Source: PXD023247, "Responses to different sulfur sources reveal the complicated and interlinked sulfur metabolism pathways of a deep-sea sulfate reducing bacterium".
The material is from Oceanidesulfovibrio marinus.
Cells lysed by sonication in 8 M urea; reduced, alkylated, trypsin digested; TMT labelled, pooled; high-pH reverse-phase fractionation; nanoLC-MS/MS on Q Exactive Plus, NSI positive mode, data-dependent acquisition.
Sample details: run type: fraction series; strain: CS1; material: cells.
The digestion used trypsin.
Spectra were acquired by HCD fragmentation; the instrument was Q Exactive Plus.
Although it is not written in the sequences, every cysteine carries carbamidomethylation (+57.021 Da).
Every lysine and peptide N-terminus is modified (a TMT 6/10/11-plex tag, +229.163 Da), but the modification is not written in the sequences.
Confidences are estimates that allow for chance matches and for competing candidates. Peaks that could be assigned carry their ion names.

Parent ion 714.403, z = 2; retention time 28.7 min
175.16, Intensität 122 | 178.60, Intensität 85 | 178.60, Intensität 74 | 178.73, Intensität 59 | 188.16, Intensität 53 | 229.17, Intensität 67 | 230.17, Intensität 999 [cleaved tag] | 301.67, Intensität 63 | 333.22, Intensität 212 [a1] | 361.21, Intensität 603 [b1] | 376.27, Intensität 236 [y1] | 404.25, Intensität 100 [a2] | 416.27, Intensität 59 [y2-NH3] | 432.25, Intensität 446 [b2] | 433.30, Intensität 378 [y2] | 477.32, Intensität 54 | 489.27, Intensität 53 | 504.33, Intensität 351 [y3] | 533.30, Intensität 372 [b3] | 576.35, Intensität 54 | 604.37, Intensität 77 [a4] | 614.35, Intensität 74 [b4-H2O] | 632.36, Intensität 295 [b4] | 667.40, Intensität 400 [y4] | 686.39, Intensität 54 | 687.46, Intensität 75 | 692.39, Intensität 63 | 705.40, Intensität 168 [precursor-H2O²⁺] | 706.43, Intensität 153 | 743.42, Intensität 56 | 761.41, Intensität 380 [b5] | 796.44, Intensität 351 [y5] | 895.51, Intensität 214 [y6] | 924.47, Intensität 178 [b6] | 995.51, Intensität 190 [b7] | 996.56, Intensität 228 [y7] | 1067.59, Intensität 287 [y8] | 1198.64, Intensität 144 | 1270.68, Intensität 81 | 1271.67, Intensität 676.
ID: MATVEYAGK
Confidence: secure
Lower-ranked matches: none
Chemical formula: C58[13C]8H108N12[15N]2O18S | Matched intensity: 77% | Bonds covered: 8 of 8 | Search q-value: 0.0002 | Source protein: Sulfite reductase (tusE, A0A6P1ZFL0)